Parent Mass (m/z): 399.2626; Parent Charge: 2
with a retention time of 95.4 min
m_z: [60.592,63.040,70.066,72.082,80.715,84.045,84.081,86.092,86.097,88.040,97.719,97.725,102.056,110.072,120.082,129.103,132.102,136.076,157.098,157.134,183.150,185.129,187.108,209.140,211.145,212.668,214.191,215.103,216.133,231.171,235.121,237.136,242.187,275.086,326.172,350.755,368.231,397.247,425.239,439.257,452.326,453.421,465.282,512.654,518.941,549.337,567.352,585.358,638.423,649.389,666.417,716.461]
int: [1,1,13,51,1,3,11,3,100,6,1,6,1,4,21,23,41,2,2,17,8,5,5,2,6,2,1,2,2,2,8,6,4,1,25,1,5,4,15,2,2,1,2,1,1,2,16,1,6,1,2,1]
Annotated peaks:
132.102 → y1
231.171 → y2
242.187 → b2
452.326 → b4
567.352 → b5
666.417 → b6
549.337 → b5-H2O
649.389 → b6-NH3
214.191 → a2
638.423 → a6
183.150 → int. LP-CO
187.108 → int. DV-CO
211.145 → int. LP
215.103 → int. DV
326.172 → int. PID
425.239 → int. PIDV
439.257 → int. LPID
70.066 → immonium P
72.082 → immonium V
84.081 → immonium K-NH3
86.097 → immonium L/I
88.040 → immonium D
ID: KLPIDVL
Confidence in the match: highly likely, 90%
PTMs: none; Molecular formula: C38H68N8O10; Precursor error: +6.0 ppm; Bonds covered: 4 of 6; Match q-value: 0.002; Stretches of unproven order: K1-L2, P3-I4

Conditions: The analysed material came from Nematostella vectensis. Digestion: trypsin. The peptide ions were fragmented by HCD; the mass spectrometer was Q Exactive.